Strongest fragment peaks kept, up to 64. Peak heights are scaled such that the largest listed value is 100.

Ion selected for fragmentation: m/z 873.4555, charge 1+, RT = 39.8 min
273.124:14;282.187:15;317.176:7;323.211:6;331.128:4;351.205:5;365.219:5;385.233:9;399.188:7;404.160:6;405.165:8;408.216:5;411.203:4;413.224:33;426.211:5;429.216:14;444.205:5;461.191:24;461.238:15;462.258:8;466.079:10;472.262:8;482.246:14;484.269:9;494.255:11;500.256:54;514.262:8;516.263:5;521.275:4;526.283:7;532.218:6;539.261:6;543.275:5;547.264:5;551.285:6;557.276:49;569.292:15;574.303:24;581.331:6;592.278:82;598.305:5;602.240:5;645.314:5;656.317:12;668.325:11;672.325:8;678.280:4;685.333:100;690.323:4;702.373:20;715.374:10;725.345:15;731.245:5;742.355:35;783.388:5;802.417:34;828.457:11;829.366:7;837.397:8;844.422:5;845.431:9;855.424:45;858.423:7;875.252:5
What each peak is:
m/z 461.238: y5
m/z 592.278: y6 +M
m/z 802.417: y8 +PI
m/z 282.187: b3 +API
m/z 413.224: b4 +M
m/z 500.256: b5 +S
m/z 557.276: b6 +G
m/z 685.333: b7 +Q
m/z 742.355: b8 +G
m/z 444.205: y5-NH3
m/z 482.246: b5-H2O
m/z 539.261: b6-H2O
m/z 385.233: a4
m/z 472.262: a5
m/z 273.124: int SGQ
m/z 404.160: int MSGQ
m/z 429.216: int PIMS
Likeliest peptide: APIMSGQGL (99%)
Formula: C37H64N10O12S
Calculated mass: 872.4426 Da
Share of listed intensity explained: 54%
Bond coverage: 7 of 8
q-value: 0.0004
From protein: Equilibrative nucleoside transporter 1 (SLC29A1, Q99808)
Species: Homo sapiens
Measured neutral mass: 872.448 Da

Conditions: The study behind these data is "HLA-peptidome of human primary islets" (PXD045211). The analysed material came from Homo sapiens. The peptides were not produced by a protease digestion step. Instrument used: timsTOF SCP.